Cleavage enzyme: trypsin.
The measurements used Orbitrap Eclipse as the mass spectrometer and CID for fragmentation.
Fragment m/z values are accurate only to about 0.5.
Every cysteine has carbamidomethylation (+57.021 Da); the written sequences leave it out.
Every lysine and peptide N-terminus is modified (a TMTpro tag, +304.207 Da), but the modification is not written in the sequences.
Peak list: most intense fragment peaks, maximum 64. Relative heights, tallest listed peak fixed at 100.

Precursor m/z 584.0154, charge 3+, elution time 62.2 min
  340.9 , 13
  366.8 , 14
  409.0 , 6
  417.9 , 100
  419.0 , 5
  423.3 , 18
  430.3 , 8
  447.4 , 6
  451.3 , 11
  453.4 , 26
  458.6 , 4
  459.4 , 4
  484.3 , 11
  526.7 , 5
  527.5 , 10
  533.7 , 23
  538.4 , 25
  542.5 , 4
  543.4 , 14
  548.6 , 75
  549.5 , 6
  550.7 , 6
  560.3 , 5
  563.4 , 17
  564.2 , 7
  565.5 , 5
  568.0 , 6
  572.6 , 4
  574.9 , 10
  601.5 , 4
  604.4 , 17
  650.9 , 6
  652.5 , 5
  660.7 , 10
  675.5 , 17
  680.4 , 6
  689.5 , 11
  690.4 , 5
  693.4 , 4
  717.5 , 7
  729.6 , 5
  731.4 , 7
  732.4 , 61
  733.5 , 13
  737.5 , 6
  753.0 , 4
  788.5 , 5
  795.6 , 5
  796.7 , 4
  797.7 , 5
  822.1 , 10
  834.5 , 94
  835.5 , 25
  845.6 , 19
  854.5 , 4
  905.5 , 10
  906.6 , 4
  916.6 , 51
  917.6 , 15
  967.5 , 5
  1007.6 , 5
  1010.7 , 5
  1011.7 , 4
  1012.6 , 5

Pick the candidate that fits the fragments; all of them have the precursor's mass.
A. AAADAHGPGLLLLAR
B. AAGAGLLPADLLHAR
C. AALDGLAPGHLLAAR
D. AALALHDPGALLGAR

Option C.

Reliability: almost certain
Ions assigned:
417.9	y8 2+
834.5	y8
732.4	b5
916.6	b7
453.4	y9 2+
835.5	y8 M+1
538.4	y11 2+
845.6	b6
423.3	b6 2+
675.5	b4
604.4	b10 2+
917.6	b7 M+1
366.8	b5 2+
543.4	y5
340.9	y6 2+
733.5	b5 M+1
905.5	y9
660.7	b11 2+
430.3	y4
717.5	b12 2+
680.4	y6
447.4	b2
737.5	y7
788.5	b14 2+
906.6	y9 M+1
753.0	b13 2+
542.5	b3-H2O